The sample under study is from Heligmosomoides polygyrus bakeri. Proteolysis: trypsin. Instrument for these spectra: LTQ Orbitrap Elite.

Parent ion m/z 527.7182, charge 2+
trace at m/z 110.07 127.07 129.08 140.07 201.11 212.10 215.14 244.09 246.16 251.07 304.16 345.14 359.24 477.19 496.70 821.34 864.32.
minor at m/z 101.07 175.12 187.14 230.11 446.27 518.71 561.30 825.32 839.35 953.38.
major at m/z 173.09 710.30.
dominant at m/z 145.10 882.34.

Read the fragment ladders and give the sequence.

Charge 2+ and m/z 527.7182 put the neutral mass of the precursor at 1053.422 Da.

Stepping through the y ions from the C-terminus, beginning from water plus a proton (19.018):
y1 175.12: +156.10 = R
y2 246.16: +71.04 = A
y3 359.24: +113.08 = L/I
y4 446.27: +87.03 = S
y5 561.30: +115.03 = D
y6 710.30: +149.00 = C(+45.99)
y7 825.32: +115.02 = D
y8 882.34: +57.02 = G
y9 953.38: +71.04 = A
Mass difference, last y ion to MH+: 101.05 = T

b series read N-terminus first; origin at a proton (1.007):
b2 173.09: +172.08 = perhaps A + T (order unknown)
b3 230.11: +57.02 = G
b4 345.14: +115.03 = D

The matching peptide is TAGDC(+45.99)DSLAR; 1053.422 Da is its calculated mass. The masses do not tell L from I, so that choice is not read from the ladders.

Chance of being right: 99%
Labelled peaks:
- 145.10: a2
- 173.09: b2
- 175.12: y1
- 212.10: b3-H2O
- 230.11: b3
- 244.09: internal-AGD
- 246.16: y2
- 345.14: b4
- 359.24: y3
- 446.27: y4
- 477.19: y9(2+)
- 518.71: p-H2O(2+)
- 561.30: y5
- 710.30: y6
- 825.32: y7
- 882.34: y8
- 953.38: y9